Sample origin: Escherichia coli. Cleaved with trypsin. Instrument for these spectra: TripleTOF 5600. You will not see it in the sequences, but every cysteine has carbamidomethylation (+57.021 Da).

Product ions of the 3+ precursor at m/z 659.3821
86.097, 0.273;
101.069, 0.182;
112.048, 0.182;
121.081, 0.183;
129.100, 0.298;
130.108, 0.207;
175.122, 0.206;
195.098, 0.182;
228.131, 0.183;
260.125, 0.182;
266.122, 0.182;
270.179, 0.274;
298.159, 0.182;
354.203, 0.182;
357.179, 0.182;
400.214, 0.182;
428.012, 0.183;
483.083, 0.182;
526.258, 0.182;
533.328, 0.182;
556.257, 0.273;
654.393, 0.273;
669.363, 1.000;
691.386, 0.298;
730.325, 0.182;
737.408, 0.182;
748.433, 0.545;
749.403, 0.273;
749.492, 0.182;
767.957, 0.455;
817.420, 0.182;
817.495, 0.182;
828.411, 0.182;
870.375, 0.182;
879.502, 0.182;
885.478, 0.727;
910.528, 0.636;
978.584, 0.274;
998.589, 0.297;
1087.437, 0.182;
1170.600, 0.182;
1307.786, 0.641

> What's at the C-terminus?
Lysine, K.

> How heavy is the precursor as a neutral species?
A neutral mass of 1975.124 Da follows from (m/z − 1.00728) × 3.

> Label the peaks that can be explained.
533.33 is y5, 691.39 is y7 +AS, 748.43 is y8 +G, 885.48 is y9 +H, 1307.79 is y13, 654.39 is y13++, 767.96 is y15++ +NL, 817.50 is y16++ +V, 910.53 is y17++ +W, 669.36 is b5, 879.50 is b7 +PL, 978.58 is b8 +V, 749.40 is b6-NH3, 129.10 is a1, 86.10 is imm L/I

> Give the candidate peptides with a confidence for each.
[+28.0313]-QWVNLPLVLHGASGLSTK[+28.0313], probability 90%

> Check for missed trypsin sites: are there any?
None present.

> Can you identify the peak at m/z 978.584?
For m/z 978.584, the assignment is b8: the first 8 residues (QWVNLPLV), charge 1+.